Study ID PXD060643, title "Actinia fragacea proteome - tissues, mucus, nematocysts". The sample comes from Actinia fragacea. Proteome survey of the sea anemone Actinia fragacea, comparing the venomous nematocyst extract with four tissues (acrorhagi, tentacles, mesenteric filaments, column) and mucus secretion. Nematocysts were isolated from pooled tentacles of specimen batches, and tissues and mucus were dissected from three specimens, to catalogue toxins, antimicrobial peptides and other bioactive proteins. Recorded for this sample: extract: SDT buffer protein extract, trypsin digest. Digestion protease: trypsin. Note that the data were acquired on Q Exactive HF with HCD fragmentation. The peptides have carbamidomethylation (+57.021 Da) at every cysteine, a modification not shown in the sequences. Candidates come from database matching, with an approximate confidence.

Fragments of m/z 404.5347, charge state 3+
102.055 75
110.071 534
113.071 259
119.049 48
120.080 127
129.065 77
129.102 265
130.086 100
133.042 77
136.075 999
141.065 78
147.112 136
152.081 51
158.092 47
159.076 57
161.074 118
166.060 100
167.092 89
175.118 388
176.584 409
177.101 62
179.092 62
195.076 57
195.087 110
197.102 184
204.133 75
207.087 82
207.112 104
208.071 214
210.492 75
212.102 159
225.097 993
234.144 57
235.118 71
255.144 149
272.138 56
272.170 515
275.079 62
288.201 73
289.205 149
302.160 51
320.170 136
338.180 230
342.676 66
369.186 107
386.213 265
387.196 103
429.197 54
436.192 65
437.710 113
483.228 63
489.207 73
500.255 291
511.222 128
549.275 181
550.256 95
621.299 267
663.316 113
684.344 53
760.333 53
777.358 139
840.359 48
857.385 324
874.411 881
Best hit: ISHPNYNNPR
Assignment confidence: 0.99
Next best: none close
Modified residues: none; Chemical formula: C52H78N18O16; Calculated mass: 1210.5843 Da; Precursor mass error: -1.7 ppm; Intensity explained: 64%; Cleavages seen: 7 of 9; Measured neutral mass: 1210.582 Da; Termini: one end was not made by the enzyme; Residues the ladder does not order: I1-H3
Ions assigned: [(175.118, "y(1)"), (272.170, "y(2)"), (386.213, "y(3)"), (500.255, "y(4)"), (663.316, "y(5)"), (777.358, "y(6)"), (874.411, "y(7)"), (437.710, "y(7)^2"), (338.180, "b(3)"), (549.275, "b(5)"), (158.092, "y(1)-17"), (255.144, "y(2)-17"), (369.186, "y(3)-17"), (483.228, "y(4)-17"), (760.333, "y(6)-17"), (857.385, "y(7)-17"), (429.197, "y(7)-17^2"), (320.170, "b(3)-18"), (197.102, "int. SH-28"), (207.087, "int. SH-18"), (212.102, "int. PN"), (225.097, "int. SH"), (235.118, "int. HP"), (436.192, "int. SHPN"), (489.207, "int. PNYN"), (110.071, "imm H"), (136.075, "imm Y")]